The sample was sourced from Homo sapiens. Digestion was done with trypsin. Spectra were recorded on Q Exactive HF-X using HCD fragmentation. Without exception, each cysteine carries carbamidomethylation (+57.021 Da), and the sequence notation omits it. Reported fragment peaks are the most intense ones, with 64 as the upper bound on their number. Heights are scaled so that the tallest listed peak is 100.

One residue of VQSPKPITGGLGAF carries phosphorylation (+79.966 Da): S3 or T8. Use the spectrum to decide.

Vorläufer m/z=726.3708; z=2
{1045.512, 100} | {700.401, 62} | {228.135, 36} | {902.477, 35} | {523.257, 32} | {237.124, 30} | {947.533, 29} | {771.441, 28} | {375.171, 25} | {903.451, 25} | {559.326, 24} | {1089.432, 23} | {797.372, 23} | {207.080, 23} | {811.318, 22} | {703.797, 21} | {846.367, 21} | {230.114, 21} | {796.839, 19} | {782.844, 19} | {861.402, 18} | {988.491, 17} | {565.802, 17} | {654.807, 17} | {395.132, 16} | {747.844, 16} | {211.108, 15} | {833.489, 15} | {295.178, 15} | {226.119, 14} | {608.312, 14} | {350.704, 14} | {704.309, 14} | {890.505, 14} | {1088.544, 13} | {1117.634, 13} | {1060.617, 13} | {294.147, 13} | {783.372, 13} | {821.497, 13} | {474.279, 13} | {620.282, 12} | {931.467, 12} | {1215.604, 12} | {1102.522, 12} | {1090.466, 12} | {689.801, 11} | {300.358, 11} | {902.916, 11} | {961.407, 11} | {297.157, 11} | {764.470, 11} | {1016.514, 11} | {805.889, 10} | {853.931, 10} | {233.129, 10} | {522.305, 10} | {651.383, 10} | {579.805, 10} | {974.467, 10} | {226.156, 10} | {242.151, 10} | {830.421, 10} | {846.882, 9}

The site is S3, that is, VQS[Phospho]PKPITGGLGAF. With the modification on S3 there is a fit to b_3 at 395.132, b_5 at 620.282 and b_7 at 830.421; with it on T8 there is not.

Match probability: 0.99
Fragment ions: 1045.51 = b_10 | 228.14 = b_2 | 523.26 = b_10 2+ | 237.12 = y_2 | 947.53 = b_10-H3PO4 | 559.33 = b_12-H3PO4 2+ | 988.49 = b_9 | 395.13 = b_3 | 211.11 = b_2-NH3 | 833.49 = b_8-H3PO4 | 608.31 = b_12 2+ | 890.51 = b_9-H3PO4 | 1117.63 = b_12-H3PO4 | 1060.62 = b_11-H3PO4 | 294.15 = y_3 | 620.28 = b_5 | 931.47 = b_8 | 297.16 = b_3-H3PO4 | 522.31 = b_5-H3PO4 | 579.81 = b_11 2+ | 242.15 = int(LGA) | 830.42 = b_7